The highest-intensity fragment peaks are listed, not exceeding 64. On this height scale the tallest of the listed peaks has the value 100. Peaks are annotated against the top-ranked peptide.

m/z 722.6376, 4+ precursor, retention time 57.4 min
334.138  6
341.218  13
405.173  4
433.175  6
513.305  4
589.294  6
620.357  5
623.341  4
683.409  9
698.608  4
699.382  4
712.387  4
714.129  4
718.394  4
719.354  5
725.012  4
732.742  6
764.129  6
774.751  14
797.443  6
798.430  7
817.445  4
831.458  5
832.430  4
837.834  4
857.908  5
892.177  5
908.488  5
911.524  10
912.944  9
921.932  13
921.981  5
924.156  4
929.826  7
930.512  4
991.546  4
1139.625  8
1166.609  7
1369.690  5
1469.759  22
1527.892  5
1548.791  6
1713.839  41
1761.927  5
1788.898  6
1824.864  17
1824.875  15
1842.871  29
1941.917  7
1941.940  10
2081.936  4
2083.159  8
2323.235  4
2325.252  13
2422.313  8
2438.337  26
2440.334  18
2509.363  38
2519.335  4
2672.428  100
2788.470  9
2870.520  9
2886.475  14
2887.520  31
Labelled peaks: {"y(3)": 341.218, "b(4)-NH3": 433.175, "y(5)": 513.305, "y(7)": 683.409, "y(8)": 798.430, "y(9)": 911.524, "y(11)": 1139.625, "y(14)": 1527.892, "y(19)": 2083.159, "y(21)": 2325.252, "y(22)": 2438.337, "y(23)": 2509.363, "y(24)": 2672.428, "prec": 2887.520}
Candidate sequences:
#1 TNYALNQPDKQSFIKEVLDGLTAPPK | very likely
Chemical formula: C130H207N33O41 | Bond coverage: 12 of 25 | Measured neutral mass: 2886.521 Da | Residues the ladder does not order: T1-N2, N6-Q7, P8-S12, F13-K15, E16-V17, G20-L21, T22-A23, P24-K26

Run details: organism=Chryseobacterium nematophagum. Sample details: material: culture supernatant (secreted proteins); time: overnight culture; extract: TCA precipitation. Digestion was done with trypsin. Data were collected on timsTOF HT.